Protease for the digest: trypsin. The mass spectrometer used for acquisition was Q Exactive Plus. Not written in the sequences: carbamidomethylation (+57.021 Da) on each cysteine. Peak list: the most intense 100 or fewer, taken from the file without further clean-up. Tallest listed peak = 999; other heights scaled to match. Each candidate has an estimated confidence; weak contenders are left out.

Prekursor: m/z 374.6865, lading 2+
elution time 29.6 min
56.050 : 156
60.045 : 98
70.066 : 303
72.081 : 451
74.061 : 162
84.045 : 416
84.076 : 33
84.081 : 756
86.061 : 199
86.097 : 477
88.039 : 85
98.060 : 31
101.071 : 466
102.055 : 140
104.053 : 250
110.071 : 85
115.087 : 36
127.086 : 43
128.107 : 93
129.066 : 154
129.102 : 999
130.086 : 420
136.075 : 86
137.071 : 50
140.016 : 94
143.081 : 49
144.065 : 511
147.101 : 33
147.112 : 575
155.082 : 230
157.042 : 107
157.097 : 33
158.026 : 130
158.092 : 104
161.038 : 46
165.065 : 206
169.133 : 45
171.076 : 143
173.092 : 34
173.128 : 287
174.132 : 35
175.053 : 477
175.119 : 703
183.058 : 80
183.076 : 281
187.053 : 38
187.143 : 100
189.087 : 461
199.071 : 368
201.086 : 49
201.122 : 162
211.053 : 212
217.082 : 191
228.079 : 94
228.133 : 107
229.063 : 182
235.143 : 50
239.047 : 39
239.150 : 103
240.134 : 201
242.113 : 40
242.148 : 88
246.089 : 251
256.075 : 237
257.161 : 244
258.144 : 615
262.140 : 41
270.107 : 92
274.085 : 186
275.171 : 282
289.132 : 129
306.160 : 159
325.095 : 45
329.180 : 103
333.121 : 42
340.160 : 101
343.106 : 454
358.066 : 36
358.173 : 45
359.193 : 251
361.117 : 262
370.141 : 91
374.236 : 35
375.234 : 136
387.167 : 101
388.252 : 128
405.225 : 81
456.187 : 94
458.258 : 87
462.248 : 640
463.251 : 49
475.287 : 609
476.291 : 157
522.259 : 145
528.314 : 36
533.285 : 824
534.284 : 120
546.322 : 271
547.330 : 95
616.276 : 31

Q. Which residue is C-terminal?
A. Lysine, written K.

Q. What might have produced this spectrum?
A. [Acetyl]-TGCIGAK
Assignment confidence: 90%

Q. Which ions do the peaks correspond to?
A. y1 = 147.112 | y3 = 275.171 | y4 = 388.252 | b1 = 144.065 | b2 = 201.086 | b3 = 361.117 | y1-18 = 129.102 | y1-17 = 130.086 | y2-17 = 201.122 | y3-18 = 257.161 | y3-17 = 258.144 | b2-18 = 183.076 | b3-18 = 343.106 | b4-18 = 456.187 | a2 = 173.092 | a3 = 333.121 | internal IGA = 242.148 | T immonium = 74.061 | K-17 immonium = 84.081 | L/I immonium = 86.097

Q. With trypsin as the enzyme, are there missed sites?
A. The peptide contains none.